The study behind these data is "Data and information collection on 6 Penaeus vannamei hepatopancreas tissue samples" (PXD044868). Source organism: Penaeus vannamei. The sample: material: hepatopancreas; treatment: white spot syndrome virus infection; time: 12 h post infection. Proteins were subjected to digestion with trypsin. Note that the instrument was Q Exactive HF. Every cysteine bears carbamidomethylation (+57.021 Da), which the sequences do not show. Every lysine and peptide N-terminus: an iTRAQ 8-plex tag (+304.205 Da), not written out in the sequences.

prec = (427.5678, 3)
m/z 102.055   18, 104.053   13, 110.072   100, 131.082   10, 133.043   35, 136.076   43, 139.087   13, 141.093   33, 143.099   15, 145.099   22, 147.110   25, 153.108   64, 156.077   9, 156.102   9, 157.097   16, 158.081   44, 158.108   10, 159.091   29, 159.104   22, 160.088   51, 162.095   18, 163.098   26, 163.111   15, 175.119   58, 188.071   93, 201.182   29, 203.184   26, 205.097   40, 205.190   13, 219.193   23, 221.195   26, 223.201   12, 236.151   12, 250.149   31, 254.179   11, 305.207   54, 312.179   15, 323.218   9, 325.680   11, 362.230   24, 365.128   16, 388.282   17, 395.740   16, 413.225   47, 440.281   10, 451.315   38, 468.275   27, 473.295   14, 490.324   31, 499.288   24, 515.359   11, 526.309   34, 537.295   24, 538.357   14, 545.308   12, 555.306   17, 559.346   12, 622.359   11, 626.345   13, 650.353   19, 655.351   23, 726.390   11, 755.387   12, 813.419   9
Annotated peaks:
y1 +R: 175.119
y2 +H: 312.179
y3 +T: 413.225
y4 +I: 526.309
y5 +E: 655.351
y6 +A: 726.390
y7 +S: 813.419
b1 +Y: 468.275
b2 +S: 555.306
b3 +A: 626.345
b4 +E: 755.387
b2-H2O: 537.295
a1: 440.281
Imm-E: 102.055
Imm-H: 110.072
Imm-Y: 136.076
Leading candidate: YSAEITHR (high, 99%)
PTMs: only the fixed ones
Molecular formula: C49[13C]7H89N16[15N]O17
Calculated monoisotopic mass: 1279.6828 Da
Intensity explained: 29%
Bond coverage: 7 of 7
Protein match: Anoctamin (C7M84_021905, A0A3R7Q385)
Residues: 407-414
Species: Penaeus vannamei
Order not shown by the fragments: none